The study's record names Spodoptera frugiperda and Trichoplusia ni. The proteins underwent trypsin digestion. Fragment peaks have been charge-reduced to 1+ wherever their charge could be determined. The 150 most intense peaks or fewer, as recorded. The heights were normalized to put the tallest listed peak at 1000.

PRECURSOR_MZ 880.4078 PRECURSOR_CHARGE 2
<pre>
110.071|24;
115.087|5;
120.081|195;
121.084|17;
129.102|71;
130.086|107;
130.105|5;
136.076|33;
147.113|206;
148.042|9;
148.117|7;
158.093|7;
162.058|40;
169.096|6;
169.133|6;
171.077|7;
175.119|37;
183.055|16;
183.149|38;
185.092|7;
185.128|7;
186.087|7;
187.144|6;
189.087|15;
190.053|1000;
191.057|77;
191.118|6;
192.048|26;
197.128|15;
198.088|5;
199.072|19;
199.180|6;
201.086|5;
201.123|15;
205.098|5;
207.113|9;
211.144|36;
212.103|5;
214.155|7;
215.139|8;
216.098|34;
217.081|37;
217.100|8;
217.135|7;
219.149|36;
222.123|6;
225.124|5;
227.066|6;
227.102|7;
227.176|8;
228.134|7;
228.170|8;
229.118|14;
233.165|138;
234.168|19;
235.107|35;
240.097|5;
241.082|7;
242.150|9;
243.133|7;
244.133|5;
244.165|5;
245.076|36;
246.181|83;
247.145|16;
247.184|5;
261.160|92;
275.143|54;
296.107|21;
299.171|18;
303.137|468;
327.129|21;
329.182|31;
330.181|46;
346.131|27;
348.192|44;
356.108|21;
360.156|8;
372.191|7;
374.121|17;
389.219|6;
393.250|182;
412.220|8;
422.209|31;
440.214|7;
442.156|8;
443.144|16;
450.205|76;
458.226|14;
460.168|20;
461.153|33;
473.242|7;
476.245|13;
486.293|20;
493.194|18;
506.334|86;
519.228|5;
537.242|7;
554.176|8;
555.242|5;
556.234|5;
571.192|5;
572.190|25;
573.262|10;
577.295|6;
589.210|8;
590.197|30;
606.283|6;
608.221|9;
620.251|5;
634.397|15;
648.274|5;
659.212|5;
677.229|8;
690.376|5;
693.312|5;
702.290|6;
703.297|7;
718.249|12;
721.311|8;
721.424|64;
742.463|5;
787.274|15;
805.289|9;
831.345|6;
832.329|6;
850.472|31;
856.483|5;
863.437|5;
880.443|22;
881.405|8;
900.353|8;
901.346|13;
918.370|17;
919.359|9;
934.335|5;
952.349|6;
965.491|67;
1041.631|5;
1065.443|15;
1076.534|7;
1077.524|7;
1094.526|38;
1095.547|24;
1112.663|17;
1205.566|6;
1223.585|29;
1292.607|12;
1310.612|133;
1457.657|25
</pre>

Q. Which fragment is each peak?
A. [(147.113, "y1+"), (246.181, "y2+"), (393.250, "y3+"), (506.334, "y4+"), (634.397, "y5+"), (721.424, "y6+"), (850.472, "y7+"), (965.491, "y8+"), (1094.526, "y9+"), (1223.585, "y10+"), (1310.612, "y11+"), (190.053, "b1+"), (303.137, "b2+"), (450.205, "b3+"), (537.242, "b4+"), (129.102, "y1-H2O+"), (130.086, "y1-NH3+"), (228.170, "y2-H2O+"), (1076.534, "y9-H2O+"), (1077.524, "y9-NH3+"), (1205.566, "y10-H2O+"), (1292.607, "y11-H2O+"), (473.242, "b4-CH4SO+"), (519.228, "b4-H2O+"), (648.274, "b5-H2O+"), (162.058, "a1+"), (275.143, "a2+"), (422.209, "a3+"), (189.087, "internal-SE-CO"), (198.088, "internal-SQ-H2O"), (199.072, "internal-SE-H2O"), (207.113, "internal-FS-CO"), (214.155, "internal-QI-CO"), (216.098, "internal-SQ"), (217.081, "internal-SE"), (219.149, "internal-FV-CO"), (227.066, "internal-ED-H2O"), (233.165, "internal-LF-CO"), (235.107, "internal-FS"), (242.150, "internal-QI"), (245.076, "internal-ED"), (247.145, "internal-FV"), (261.160, "internal-LF"), (329.182, "internal-SQI"), (330.181, "internal-LFS-H2O"), (348.192, "internal-LFS"), (356.108, "internal-EED-H2O"), (374.121, "internal-EED"), (389.219, "internal-QIF"), (458.226, "internal-ESQI"), (460.168, "internal-DESQ"), (461.153, "internal-SEED"), (493.194, "internal-FSEE"), (120.081, "immonium F"), (121.084, "immonium F 13C"), (130.105, "y1-H2O+ 13C"), (148.117, "y1+ 13C"), (191.057, "b1+ 13C"), (217.100, "internal-SQ 13C"), (234.168, "internal-LF-CO 13C"), (247.184, "y2+ 13C")]

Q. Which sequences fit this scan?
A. [Acetyl]-M[Oxidation]LFSEEDESQIFVK
Posterior probability: 99%

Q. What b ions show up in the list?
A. b1, b2, b3 and b4.